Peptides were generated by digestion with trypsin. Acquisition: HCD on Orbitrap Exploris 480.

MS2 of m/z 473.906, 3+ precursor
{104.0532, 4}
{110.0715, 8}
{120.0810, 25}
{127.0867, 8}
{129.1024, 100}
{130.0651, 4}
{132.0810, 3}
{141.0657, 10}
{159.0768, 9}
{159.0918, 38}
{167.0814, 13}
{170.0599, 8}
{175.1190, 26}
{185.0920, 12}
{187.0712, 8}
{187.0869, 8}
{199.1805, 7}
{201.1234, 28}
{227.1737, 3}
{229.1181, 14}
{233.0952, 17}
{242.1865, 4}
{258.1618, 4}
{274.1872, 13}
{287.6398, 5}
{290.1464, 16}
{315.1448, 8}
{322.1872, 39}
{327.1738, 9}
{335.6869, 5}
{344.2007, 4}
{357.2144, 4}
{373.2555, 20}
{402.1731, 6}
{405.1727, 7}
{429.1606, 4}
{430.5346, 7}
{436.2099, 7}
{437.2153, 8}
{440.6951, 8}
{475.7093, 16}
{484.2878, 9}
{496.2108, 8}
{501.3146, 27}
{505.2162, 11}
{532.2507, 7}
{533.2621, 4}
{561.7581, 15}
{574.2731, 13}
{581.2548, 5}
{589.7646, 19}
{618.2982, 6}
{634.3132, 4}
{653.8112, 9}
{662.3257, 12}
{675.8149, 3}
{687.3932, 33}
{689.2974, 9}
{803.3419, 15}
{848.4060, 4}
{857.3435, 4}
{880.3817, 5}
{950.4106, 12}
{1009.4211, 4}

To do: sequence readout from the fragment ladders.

Charge 3+ and m/z 473.906 put the neutral mass of the precursor at 1418.696 Da.

y fragments, read from the C-terminus, starting with one water and one proton (19.018):
y1 175.1190: +156.1012 = R
y2 322.1872: +147.0682 = F
y3 437.2153: +115.0281 = D
y4 574.2731: +137.0578 = H
y5 689.2974: +115.0243 = D
y6 803.3419: +114.0445 = N
y7 950.4106: +147.0687 = F
Last y -> MH+ (whole peptide): 469.29 = a gap of unknown composition

b-ion series, N-terminus onward, starting at 1.007 (a proton):
b2 242.1865: +241.1792 = possibly K + L/I (order not shown)
b3 357.2144: +115.0279 = D

Joining the ladders at b 357.2144 and y 950.4106: 113.09 = L/I

Combined: [241.1792 Da]DLFNDHDFR. These steps give only the mass of each gap. Leu and Ile weigh the same, so both are written L.

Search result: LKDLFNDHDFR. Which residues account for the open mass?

The gap of 241.1792 is LK, calculated 241.179.
Whole peptide: calculated 1418.694 Da, measured 1418.696.

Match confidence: 99%
Ion assignments: 322.1872 = y2 | 175.1190 = y1 | 120.0810 = immonium F | 589.7646 = y9++ | 475.7093 = y7++ | 803.3419 = y6 | 574.2731 = y4 | 950.4106 = y7 | 653.8112 = y10++ | 689.2974 = y5 | 110.0715 = immonium H | 437.2153 = y3 | 436.2099 = y10+++ | 532.2507 = y8++ | 402.1731 = y6++ | 287.6398 = y4++ | 581.2548 = y9-NH3++ | 242.1865 = b2 | 357.2144 = b3